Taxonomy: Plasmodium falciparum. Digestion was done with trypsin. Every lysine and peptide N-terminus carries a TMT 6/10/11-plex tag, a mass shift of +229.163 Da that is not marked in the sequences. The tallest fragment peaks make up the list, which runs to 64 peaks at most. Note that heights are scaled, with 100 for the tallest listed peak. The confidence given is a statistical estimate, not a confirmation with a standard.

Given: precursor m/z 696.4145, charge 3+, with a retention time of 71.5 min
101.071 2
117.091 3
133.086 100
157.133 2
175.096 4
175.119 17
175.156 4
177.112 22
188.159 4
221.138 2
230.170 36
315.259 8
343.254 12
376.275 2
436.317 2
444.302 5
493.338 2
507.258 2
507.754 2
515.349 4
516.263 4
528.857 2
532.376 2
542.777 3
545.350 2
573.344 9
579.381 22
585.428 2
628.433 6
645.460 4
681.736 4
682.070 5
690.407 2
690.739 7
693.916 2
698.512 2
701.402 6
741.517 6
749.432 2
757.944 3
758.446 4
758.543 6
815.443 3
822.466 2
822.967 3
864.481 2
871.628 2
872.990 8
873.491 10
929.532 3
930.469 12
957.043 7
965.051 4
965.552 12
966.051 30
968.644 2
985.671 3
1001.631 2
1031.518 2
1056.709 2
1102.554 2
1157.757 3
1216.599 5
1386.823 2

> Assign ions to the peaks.
ion	m/z
immonium Q	101.071
y1	175.119
tag ion	230.170
a1	315.259
b1	343.254
y5(2+)	436.317
b2	444.302
y6(2+)	493.338
y2-17	515.349
y7(2+)	528.857
y2	532.376
a3	545.350
b3	573.344
y8(2+)	579.381
y3-17	628.433
y3	645.460
parent-18(3+)	690.407
parent-17(3+)	690.739
y10(2+)	693.916
b4	701.402
y4-17	741.517
y11-17(2+)	749.432
y11(2+)	757.944
y11(2+) M+1	758.446
y4	758.543
b5	815.443
y12(2+)	822.466
y12(2+) M+1	822.967
y13-17(2+)	864.481
y5	871.628
y13(2+)	872.990
y13(2+) M+1	873.491
b6	930.469
y6-17	968.644
y6	985.671
b7	1031.518
y7	1056.709
b8	1102.554
y8	1157.757
b9	1216.599
y10	1386.823

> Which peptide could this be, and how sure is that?
1) LTEQNDTANIILKR (confident)

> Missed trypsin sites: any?
1, after K13.

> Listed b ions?
b1, b2, b3, b4, b5, b6, b7, b8 and b9.

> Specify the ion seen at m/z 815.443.
You are looking at b5 at m/z 815.443, which corresponds to the first 5 residues (LTEQN), charge 1+.